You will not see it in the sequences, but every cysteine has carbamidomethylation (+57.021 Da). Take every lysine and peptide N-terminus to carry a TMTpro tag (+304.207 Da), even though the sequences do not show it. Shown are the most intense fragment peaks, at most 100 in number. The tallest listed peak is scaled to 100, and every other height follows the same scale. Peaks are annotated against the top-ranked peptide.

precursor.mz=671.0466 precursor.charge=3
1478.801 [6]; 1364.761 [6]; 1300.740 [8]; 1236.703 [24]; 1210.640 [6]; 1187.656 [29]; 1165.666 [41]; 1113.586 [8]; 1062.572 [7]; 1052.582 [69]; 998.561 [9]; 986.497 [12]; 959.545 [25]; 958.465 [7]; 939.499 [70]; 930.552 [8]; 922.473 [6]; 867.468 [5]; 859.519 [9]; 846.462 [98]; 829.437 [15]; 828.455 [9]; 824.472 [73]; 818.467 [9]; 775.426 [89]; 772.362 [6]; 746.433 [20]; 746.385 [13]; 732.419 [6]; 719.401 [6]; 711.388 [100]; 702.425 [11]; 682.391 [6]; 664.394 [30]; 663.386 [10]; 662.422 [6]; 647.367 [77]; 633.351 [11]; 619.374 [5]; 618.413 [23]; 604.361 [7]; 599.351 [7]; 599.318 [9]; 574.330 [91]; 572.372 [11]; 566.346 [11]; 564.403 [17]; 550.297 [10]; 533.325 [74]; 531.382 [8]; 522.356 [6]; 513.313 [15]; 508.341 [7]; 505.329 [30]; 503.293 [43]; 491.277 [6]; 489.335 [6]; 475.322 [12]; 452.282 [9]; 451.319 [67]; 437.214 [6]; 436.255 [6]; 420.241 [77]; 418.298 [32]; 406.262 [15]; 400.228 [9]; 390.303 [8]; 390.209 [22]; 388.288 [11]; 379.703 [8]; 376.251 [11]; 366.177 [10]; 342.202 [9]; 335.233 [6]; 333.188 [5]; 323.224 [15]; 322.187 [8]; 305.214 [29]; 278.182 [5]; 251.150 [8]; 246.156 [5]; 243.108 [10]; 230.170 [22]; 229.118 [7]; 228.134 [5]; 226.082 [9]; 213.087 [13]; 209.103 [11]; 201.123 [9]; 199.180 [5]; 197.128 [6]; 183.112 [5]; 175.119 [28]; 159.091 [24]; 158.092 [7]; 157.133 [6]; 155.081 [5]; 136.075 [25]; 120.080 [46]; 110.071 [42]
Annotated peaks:
m/z 711.39: y_7
m/z 846.46: b_5
m/z 574.33: y_6
m/z 775.43: b_4
m/z 420.24: b_1
m/z 647.37: b_3
m/z 533.33: b_2
m/z 824.47: y_8
m/z 939.50: y_9
m/z 1052.58: y_10
m/z 503.29: y_5
m/z 110.07: imm H
m/z 1165.67: y_11
m/z 505.33: a_2
m/z 1187.66: b_8
m/z 305.21: tag ion
m/z 175.12: y_1
m/z 959.55: b_6
m/z 1236.70: y_12
m/z 390.21: y_4
m/z 829.44: b_5-NH3
m/z 209.10: int HA
m/z 366.18: int DLH
m/z 243.11: int NQ
m/z 818.47: a_5
m/z 828.46: b_5-H2O
m/z 342.20: int LLD
m/z 201.12: int LD-CO
m/z 1300.74: b_9
m/z 322.19: int LHA
m/z 251.15: int LH
m/z 229.12: int LD
m/z 158.09: y_1-NH3
m/z 437.21: int DLHA
m/z 719.40: b_10(2+)
m/z 1478.80: y_14
m/z 922.47: y_9-NH3
m/z 1364.76: y_13
m/z 333.19: y_3
m/z 246.16: y_2
m/z 619.37: a_3
m/z 228.13: int LN
Plausible peptides:
* N[Deamidated]LNQALLDLHALGSAR | 99%
Formula: C81[13C]7H148N24[15N]2O27 | Intensity explained: 65% | Bond coverage: 15 of 15 | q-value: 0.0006 | Measured neutral mass: 2010.118 Da

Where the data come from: The origin of the sample is Mus musculus. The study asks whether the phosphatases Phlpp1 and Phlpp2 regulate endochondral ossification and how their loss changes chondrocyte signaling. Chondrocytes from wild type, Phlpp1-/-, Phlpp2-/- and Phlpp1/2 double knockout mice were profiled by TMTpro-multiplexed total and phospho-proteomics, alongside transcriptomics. Experimental condition: material: chondrocytes; extract: total protein (unenriched); fraction: 12. Protease: trypsin. Instrument of acquisition: Orbitrap Fusion Lumos.